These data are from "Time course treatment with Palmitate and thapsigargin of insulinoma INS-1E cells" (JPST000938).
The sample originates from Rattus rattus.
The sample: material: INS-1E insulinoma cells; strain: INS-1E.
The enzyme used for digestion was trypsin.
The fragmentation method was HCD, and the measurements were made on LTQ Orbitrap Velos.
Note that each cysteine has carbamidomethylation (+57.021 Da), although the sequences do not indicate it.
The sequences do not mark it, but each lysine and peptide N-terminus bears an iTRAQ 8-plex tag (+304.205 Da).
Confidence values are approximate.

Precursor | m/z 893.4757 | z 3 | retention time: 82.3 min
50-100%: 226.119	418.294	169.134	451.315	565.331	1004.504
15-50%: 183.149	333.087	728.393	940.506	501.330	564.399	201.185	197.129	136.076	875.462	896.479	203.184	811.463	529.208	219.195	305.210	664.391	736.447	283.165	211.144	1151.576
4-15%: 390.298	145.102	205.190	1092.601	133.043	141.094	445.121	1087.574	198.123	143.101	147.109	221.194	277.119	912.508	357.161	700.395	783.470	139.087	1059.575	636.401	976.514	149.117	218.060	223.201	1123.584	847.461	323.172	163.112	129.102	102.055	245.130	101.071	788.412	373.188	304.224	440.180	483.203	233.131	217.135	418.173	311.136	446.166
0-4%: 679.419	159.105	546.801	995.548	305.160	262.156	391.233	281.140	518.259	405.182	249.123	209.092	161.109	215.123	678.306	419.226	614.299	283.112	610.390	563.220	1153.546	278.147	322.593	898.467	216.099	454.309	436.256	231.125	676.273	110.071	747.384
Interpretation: LM(+15.99)YFEFPQPLPVCGDIK, 99%
Elemental formula: C111[13C]14H192N26[15N]2O32S2; Calculated monoisotopic mass: 2677.4109 Da; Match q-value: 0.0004; Protein match: Phosphatidylinositol 3,4,5-trisphosphate 3-phosphatase and dual-specificity protein phosphatase PTEN (Pten, O54857); Residues: 238-254; Observed mass: 2677.405 Da
Marked peaks:
- 418.294: b_1+
- 451.315: y_1+
- 565.331: b_2+
- 1004.504: b_5+
- 333.087: CGD internal
- 728.393: b_3+
- 940.506: b_5-CH4SO+
- 501.330: b_2-CH4SO+
- 564.399: y_2+
- 136.076: imm Y
- 875.462: b_4+
- 896.479: y_5+
- 811.463: b_4-CH4SO+
- 529.208: PVCGD internal
- 305.210: cleaved tag
- 664.391: b_3-CH4SO+
- 736.447: y_4+
- 1151.576: b_6+
- 390.298: a_1+
- 1092.601: y_7+
- 133.043: imm C(cam)
- 1087.574: b_6-CH4SO+
- 357.161: PVC internal
- 700.395: a_3+
- 976.514: a_5+
- 1123.584: a_6+
- 847.461: a_4+
- 323.172: PQP internal
- 102.055: imm E
- 101.071: imm Q
- 373.188: FPQ internal
- 440.180: YFE internal
- 446.166: CGDI internal
- 679.419: y_3+
- 546.801: y_7++
- 995.548: y_6+
- 436.256: PQPL internal